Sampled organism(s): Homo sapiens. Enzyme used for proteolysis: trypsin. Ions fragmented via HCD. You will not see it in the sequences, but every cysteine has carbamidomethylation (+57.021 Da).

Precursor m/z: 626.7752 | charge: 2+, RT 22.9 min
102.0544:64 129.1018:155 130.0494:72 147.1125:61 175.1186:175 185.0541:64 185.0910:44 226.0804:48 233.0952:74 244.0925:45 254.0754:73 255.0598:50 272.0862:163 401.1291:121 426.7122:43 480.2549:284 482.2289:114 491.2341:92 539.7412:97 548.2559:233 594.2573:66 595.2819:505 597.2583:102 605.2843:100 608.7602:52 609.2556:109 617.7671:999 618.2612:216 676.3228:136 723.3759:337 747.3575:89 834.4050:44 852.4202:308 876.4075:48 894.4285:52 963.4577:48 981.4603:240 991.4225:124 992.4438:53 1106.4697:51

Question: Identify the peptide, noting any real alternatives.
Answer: [+42.0106]-DNEEKDSAFR
P(correct): 99%
Alternative assignments: none

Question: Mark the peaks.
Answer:
m/z 102.05: imm E
m/z 130.05: a1
m/z 175.12: y1
m/z 244.09: a2
m/z 254.08: b2-H2O
m/z 255.06: b2-NH3
m/z 272.09: b2
m/z 401.13: b3
m/z 426.71: y7(2+)
m/z 480.25: y4
m/z 482.23: y8-H2O(2+)
m/z 491.23: y8(2+)
m/z 539.74: y9-NH3(2+)
m/z 548.26: y9(2+)
m/z 595.28: y5
m/z 617.77: parent-H2O(2+)
m/z 618.26: parent-NH3(2+)
m/z 723.38: y6
m/z 834.41: y7-H2O
m/z 852.42: y7
m/z 963.46: y8-H2O
m/z 981.46: y8